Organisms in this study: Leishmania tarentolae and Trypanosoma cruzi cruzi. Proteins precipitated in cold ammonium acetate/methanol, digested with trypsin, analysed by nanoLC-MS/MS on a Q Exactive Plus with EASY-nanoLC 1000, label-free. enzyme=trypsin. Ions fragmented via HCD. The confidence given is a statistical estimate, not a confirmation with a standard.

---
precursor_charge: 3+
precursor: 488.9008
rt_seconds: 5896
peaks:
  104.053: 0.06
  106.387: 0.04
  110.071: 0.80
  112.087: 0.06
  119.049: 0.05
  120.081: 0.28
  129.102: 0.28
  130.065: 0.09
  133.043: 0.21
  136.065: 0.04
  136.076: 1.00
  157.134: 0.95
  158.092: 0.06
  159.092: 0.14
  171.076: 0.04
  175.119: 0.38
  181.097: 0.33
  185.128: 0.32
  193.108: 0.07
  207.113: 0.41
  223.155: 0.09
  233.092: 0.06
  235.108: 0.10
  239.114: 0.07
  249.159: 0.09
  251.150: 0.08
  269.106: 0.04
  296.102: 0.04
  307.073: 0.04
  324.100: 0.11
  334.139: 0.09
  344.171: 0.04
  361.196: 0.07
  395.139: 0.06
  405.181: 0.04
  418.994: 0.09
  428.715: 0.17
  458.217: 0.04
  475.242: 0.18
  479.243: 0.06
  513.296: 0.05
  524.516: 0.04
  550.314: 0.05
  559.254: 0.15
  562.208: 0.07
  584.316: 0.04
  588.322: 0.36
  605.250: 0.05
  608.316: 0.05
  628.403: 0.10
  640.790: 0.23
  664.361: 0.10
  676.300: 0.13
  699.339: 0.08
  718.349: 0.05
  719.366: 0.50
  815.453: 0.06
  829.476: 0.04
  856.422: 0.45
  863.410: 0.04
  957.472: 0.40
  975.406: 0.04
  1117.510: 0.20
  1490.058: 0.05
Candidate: LAYC[Carbamidomethyl]THMLNWR (prob. 99%)
PTMs: carbamidomethylation on C4; Elemental formula: C65H97N19O16S2; Matched intensity: 74%; Protein match: Uncharacterized protein (LtaPh_3317300, A0A640KWM2); Residues: 415-425
Peak labels:
- 104.053: immonium M
- 110.071: immonium H
- 112.087: immonium R-NH3
- 133.043: immonium C(cam)
- 136.076: immonium Y
- 157.134: a2
- 158.092: y1-NH3
- 159.092: immonium W
- 175.119: y1
- 185.128: b2
- 207.113: int. AY-CO
- 235.108: int. AY
- 239.114: int. TH
- 269.106: int. HM
- 324.100: int. YC[Carbamidomethyl]
- 344.171: y2-NH3
- 361.196: y2
- 395.139: int. AYC[Carbamidomethyl]
- 428.715: y6^2
- 458.217: y3-NH3
- 475.242: y3
- 479.243: y7^2
- 559.254: y8^2
- 562.208: int. YC[Carbamidomethyl]TH
- 588.322: y4
- 640.790: y9^2
- 676.300: y10^2
- 719.366: y5
- 856.422: y6
- 957.472: y7
- 1117.510: y8